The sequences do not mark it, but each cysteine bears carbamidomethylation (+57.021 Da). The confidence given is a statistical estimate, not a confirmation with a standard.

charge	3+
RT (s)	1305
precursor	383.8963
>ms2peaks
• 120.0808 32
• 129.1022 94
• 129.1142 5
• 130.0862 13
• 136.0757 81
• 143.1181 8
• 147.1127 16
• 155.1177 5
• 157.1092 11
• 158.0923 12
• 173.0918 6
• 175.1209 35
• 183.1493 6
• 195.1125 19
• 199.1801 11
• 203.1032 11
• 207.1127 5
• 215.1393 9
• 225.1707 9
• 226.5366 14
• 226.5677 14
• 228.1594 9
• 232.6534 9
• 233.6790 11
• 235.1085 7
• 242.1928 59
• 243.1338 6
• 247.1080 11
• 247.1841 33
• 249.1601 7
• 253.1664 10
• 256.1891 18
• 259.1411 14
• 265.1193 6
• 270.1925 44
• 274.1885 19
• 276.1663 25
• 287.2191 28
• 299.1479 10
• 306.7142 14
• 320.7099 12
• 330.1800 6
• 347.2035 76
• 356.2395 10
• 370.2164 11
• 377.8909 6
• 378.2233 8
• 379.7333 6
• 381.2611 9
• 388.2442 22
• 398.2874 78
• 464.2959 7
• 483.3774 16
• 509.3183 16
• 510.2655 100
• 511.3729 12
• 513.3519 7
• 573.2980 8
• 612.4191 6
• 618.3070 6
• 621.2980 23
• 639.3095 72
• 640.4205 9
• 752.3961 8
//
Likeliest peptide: RIKIEYATR - confident
Mods: none | Precursor mass error: +0.4 ppm | Matched intensity: 59% | Backbone bonds with an ion: 7 of 8 | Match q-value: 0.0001 | Species: Fervidobacterium pennivorans | Observed mass: 1148.667 Da | Order not fixed by the main ion series: R1-I2
Assigned peaks:
175.1209 → y1 +R
276.1663 → y2 +T
347.2035 → y3 +A
510.2655 → y4 +Y
639.3095 → y5 +E
752.3961 → y6 +I
270.1925 → b2 +RI
398.2874 → b3 +K
511.3729 → b4 +I
256.1891 → b4(2+)
640.4205 → b5 +E
320.7099 → b5(2+)
157.1092 → y1-H2O
158.0923 → y1-NH3
259.1411 → y2-NH3
330.1800 → y3-NH3
621.2980 → y5-H2O
253.1664 → b2-NH3
381.2611 → b3-NH3
247.1841 → b4-H2O(2+)
129.1142 → a1
483.3774 → a4
612.4191 → a5
377.8909 → p-H2O(3+)
378.2233 → p-NH3(3+)
173.0918 → internal AT
207.1127 → internal YA-CO
215.1393 → internal IE-CO
235.1085 → internal YA
243.1338 → internal IE
136.0757 → Y immonium

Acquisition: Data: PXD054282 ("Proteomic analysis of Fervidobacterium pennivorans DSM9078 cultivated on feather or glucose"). Taxonomy: Fervidobacterium pennivorans DSM 9078. Recorded for this sample: strain: DSM 9078; genome: CP003260. Peptides were generated by digestion with trypsin. Mass spectrometer used: Orbitrap Exploris 480.